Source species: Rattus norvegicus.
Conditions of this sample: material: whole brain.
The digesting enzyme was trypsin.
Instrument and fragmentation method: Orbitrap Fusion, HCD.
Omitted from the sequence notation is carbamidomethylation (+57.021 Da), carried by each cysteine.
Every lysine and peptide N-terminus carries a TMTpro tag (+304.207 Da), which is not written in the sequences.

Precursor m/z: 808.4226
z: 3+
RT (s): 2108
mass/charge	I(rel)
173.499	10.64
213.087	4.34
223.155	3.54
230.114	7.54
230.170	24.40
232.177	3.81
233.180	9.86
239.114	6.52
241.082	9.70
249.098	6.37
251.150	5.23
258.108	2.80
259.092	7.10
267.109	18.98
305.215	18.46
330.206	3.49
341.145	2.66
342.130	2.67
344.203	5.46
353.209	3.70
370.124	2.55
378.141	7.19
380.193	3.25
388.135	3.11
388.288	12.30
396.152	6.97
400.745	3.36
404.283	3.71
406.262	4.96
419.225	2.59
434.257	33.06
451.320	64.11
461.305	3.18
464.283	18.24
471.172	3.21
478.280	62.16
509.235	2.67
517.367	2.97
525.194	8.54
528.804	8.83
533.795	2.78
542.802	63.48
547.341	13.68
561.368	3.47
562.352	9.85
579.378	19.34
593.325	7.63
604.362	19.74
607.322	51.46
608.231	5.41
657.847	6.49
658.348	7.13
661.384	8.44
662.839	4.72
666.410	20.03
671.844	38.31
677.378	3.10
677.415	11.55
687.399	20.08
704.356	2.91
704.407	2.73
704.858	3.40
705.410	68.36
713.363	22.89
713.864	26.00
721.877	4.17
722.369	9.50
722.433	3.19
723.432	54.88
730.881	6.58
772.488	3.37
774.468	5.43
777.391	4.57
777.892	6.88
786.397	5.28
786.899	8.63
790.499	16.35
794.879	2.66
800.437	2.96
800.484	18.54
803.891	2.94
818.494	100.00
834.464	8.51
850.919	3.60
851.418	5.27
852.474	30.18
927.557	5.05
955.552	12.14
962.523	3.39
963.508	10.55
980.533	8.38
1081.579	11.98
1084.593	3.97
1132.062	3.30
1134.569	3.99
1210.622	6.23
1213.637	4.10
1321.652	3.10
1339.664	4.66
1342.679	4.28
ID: ELGTLHEEETQEGSQK
Certainty: 99%
Alternatives: none found
PTMs: only the fixed ones | Molecular formula: C90[13C]14H169N23[15N]4O38 | Bond coverage: 15 of 15 | Observed mass: 2422.246 Da
Peak labels:
223.16: int LH-CO
230.11: int TQ
239.11: int HE-CO
241.08: int EE-H2O
249.10: int HE-H2O
251.15: int LH
258.11: int QE
259.09: int EE
267.11: int HE
305.22: intact tag
370.12: int EEE-H2O
378.14: int HEE-H2O
380.19: int LHE
388.14: int EEE
396.15: int HEE
406.26: a1
434.26: b1
451.32: y1
478.28: b6++
509.24: int LHEE
525.19: int HEEE
533.80: b7-H2O++
542.80: b7++
547.34: b2
561.37: y2-H2O
562.35: y2-NH3
579.38: y2
604.36: b3
607.32: b8++
662.84: b9-H2O++
666.41: y3
671.84: b9++
677.42: a4
687.40: b4-H2O
705.41: b4
713.36: b10-H2O++
713.86: b10-H2O++ isotope
722.37: b10++
723.43: y4
777.39: b11-H2O++
777.89: b11-H2O++ isotope
786.40: b11++
786.90: b11++ isotope
790.50: a5
794.88: y11-NH3++
800.48: b5-H2O
818.49: b5
834.46: y5-H2O
850.92: b12++
851.42: y12-NH3++
852.47: y5
927.56: a6
955.55: b6
962.52: y6-H2O
963.51: y6-NH3
980.53: y6
1081.58: y7
1084.59: b7
1210.62: y8
1213.64: b8
1321.65: y9-H2O
1339.66: y9
1342.68: b9